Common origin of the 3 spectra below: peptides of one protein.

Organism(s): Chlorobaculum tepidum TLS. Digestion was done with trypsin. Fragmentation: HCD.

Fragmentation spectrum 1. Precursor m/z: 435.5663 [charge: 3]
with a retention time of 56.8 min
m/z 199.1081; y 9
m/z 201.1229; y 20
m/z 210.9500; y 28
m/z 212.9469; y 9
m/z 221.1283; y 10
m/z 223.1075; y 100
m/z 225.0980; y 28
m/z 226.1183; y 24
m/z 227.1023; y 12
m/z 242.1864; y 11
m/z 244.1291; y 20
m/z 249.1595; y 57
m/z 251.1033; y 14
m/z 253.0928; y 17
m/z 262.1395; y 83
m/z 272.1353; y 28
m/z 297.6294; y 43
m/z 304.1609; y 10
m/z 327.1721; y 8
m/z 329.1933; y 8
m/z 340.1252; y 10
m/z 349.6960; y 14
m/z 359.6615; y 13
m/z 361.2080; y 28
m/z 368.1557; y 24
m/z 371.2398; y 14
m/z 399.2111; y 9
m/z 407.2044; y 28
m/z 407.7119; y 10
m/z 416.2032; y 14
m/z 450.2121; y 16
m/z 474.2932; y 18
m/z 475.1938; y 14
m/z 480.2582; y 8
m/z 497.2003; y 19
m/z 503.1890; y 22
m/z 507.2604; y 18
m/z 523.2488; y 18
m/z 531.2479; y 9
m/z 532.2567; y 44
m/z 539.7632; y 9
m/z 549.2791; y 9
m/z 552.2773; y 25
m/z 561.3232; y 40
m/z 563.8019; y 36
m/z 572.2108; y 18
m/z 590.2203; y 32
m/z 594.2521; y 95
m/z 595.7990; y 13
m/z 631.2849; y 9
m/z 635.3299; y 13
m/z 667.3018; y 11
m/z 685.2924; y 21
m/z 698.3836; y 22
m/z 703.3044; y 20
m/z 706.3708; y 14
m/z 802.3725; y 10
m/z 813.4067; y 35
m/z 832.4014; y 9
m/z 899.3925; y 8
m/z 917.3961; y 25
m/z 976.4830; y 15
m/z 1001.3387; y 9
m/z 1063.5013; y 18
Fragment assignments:
y2	262.1395
y9++	532.2567
y5	561.3232
y7	813.4067
y7++	407.2044
y3	361.2080
y6	698.3836
internal SYDH	503.1890
y2-H2O	244.1291
y4	474.2932
y9-H2O++	523.2488
y9	1063.5013
y8	976.4830
y6++	349.6960
b7++	416.2032
b2	242.1864
internal DHS	340.1252
b5++	304.1609
Ranking: {"LKSYDHSLVDK": "99%"}

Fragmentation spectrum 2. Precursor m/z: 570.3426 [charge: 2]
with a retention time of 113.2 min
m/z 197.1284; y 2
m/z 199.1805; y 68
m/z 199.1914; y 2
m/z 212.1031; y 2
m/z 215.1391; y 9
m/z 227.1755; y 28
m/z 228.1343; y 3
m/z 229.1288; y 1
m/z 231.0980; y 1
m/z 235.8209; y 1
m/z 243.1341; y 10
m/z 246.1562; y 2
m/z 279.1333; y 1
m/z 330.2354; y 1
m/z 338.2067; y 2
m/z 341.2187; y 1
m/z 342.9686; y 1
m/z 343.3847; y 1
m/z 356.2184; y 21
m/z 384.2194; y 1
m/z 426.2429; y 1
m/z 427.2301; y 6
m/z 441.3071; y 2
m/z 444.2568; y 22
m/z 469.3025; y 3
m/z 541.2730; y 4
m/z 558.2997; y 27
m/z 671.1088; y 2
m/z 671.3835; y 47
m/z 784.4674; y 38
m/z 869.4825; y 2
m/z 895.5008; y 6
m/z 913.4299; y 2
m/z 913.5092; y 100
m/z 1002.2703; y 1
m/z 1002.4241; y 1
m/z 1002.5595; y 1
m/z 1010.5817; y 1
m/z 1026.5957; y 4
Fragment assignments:
y8	913.5092
a2	199.1805
y6	671.3835
y7	784.4674
b2	227.1755
y5	558.2997
y4	444.2568
b3	356.2184
internal IE	243.1341
internal IE-CO	215.1391
y8-H2O	895.5008
y4-NH3	427.2301
y9	1026.5957
y5-NH3	541.2730
internal IN	228.1343
b4	469.3025
a4	441.3071
internal NP	212.1031
y2	246.1562
b3-H2O	338.2067
y4-H2O	426.2429
internal IIN	341.2187
y2-NH3	229.1288
Ranking: {"LIEIINPTAR": "99%"}

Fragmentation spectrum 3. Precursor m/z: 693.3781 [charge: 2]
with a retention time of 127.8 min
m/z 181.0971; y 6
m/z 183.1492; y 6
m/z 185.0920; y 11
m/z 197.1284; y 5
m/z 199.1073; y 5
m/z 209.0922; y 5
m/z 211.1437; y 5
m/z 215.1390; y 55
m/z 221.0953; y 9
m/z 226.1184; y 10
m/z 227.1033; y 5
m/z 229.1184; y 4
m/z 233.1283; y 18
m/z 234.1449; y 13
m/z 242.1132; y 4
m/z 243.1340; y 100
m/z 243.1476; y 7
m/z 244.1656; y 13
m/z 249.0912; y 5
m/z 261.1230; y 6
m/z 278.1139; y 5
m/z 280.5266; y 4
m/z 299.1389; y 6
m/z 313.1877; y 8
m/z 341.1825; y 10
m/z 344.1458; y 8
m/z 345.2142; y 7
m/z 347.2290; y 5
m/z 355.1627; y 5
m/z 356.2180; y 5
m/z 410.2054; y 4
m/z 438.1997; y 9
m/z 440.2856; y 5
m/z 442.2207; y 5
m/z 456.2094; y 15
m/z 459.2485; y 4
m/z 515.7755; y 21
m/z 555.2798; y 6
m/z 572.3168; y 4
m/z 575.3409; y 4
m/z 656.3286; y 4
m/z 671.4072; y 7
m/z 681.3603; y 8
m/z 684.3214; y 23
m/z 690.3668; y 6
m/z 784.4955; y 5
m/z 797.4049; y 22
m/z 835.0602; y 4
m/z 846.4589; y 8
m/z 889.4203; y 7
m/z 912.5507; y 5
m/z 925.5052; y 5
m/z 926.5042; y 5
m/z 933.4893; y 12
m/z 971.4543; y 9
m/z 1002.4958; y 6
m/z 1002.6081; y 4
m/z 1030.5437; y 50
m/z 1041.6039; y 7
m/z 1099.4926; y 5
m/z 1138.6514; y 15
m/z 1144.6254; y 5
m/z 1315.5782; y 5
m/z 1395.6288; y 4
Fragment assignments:
b2	243.1340
a2	215.1390
y10	1030.5437
y10++	515.7755
internal PSGVD	456.2094
y2	234.1449
y9	933.4893
internal PS	185.0920
internal PSGV	341.1825
y8	846.4589
internal DVE	344.1458
y6	690.3668
internal LP-CO	183.1492
internal PSGVDV	555.2798
y3	347.2290
b3	356.2180
internal LP	211.1437
y11++	572.3168
internal PSG	242.1132
y4-NH3	459.2485
internal VE	229.1184
y5	575.3409
Ranking: {"LELPSGVDVEIKS": "99%"}
Probably co-isolated: M[Oxidation]TPEQLAAAITPK [z=2] - y2 244.1656, b2 249.0912, y3 345.2142, y7 671.4072, y8 784.4955, y9 912.5507, y11 1138.6514

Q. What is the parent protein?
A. Small ribosomal subunit protein uS10 (rpsJ, Q8KAH1).

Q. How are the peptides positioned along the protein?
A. LKSYDHSLVDK (11-21), LIEIINPTAR (74-83), LELPSGVDVEIKS (91-103).

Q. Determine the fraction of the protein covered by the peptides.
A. 34 of 103 residues (33%).